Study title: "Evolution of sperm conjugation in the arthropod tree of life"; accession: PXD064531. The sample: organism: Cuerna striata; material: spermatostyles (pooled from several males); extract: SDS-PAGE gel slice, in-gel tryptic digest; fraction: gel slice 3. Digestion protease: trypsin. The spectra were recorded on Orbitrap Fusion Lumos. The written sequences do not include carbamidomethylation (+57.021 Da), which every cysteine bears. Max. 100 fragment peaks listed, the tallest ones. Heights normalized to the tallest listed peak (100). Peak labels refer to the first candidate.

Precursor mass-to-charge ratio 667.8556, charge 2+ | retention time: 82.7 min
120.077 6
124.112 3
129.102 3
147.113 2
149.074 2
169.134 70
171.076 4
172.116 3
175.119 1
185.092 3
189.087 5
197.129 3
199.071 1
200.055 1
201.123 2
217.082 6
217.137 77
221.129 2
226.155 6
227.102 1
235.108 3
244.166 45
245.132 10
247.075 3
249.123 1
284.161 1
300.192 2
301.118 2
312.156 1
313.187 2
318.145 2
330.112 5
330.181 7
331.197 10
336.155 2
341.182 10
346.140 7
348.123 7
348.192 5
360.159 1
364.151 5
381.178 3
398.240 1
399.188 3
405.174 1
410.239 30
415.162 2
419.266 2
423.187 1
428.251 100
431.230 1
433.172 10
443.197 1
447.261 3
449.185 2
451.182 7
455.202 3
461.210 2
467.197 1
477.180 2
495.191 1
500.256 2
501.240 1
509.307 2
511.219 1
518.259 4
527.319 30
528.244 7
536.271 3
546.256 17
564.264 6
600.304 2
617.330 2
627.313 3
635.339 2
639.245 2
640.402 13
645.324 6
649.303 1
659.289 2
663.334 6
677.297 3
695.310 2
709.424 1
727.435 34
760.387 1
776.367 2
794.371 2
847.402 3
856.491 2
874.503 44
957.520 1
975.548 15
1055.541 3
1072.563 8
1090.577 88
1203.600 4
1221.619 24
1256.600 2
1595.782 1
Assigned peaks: {"y_1-H2O": 129.102, "y_1": 147.113, "internal-VP-CO": 169.134, "internal-PS": 185.092, "internal-N[+0.9840]T-CO": 189.087, "internal-VP": 197.129, "internal-N[+0.9840]T-H2O": 199.071, "internal-SI": 201.123, "internal-N[+0.9840]T": 217.082, "a_2": 217.137, "internal-TF-CO": 221.129, "y_2-H2O": 226.155, "internal-FS": 235.108, "y_2": 244.166, "b_2": 245.132, "internal-MN[+0.9840]": 247.075, "internal-TF": 249.123, "internal-VPS": 284.161, "internal-SIV": 300.192, "y_3-H2O": 313.187, "internal-TFS-H2O": 318.145, "internal-MN[+0.9840]T-H2O": 330.112, "internal-FSI-H2O": 330.181, "y_3": 331.197, "internal-TFS": 336.155, "internal-N[+0.9840]TF-H2O": 346.140, "internal-MN[+0.9840]T": 348.123, "internal-FSI": 348.192, "b_3": 360.159, "internal-N[+0.9840]TF": 364.151, "y_4-H2O": 410.239, "y_4": 428.251, "b_4-H2O": 443.197, "internal-FSIV": 447.261, "internal-N[+0.9840]TFS": 451.182, "b_4": 461.210, "internal-MN[+0.9840]TF": 495.191, "y_5-H2O": 509.307, "y_5": 527.319, "y_6": 640.402, "b_6-H2O": 677.297, "b_6": 695.310, "y_7-H2O": 709.424, "y_7": 727.435, "y_8-H2O": 856.491, "y_8": 874.503, "y_9": 975.548, "y_10-H2O": 1072.563, "y_10": 1090.577, "y_11-H2O": 1203.600, "y_11": 1221.619}
Possible peptides: {"IMN[+0.9840]TFSIVPSPK": 0.99}
Mods: deamidation on N3
Chemical formula: C61H99N13O18S
Theoretical neutral mass: 1333.6952 Da
Mass error: +1.1 ppm
Intensity explained: 82%
Cleavages seen: 11 of 11
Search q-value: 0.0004
Protein match: Tubulin beta chain (g.28965, A0A1B6FQ04)
Residues the ladder does not order: none